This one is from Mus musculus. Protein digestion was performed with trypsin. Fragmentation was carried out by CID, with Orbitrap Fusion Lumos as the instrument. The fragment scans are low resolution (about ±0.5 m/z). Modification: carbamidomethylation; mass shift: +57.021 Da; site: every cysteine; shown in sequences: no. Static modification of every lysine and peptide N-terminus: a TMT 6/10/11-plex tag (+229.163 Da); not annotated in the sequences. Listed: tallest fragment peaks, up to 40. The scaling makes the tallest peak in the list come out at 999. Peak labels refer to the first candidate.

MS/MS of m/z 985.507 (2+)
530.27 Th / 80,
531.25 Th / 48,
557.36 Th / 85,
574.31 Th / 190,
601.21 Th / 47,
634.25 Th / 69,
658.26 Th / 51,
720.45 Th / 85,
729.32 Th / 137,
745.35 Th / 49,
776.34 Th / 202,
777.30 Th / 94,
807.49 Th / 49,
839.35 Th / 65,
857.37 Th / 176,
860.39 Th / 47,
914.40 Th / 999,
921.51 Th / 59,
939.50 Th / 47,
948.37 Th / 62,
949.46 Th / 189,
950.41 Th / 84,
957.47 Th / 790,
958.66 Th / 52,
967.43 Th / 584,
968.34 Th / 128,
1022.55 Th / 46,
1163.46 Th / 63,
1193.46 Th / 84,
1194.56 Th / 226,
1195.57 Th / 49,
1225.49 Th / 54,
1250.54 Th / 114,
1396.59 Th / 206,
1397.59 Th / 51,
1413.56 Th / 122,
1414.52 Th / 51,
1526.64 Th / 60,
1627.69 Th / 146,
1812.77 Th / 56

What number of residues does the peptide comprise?
The peptide is 16 residues long.

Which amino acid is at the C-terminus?
Arginine, i.e. R.

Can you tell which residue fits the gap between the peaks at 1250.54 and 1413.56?
The peaks are 163.02 apart, matching tyrosine (Y) with residue mass 163.06.

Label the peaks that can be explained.
y5 574.31, y7 776.34, y9 948.37, y11 1163.46, y12 1250.54, y13 1413.56, y14 1526.64, y15 1627.69, b3 557.36, b4 720.45, b5 807.49, b7 1022.55, b9 1194.56, b11 1396.59, y7 13C 777.30, b9 13C 1195.57, b11 13C 1397.59, y13 13C 1414.52

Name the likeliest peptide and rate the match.
- ITLYSSQGDSDALQSR [0.99]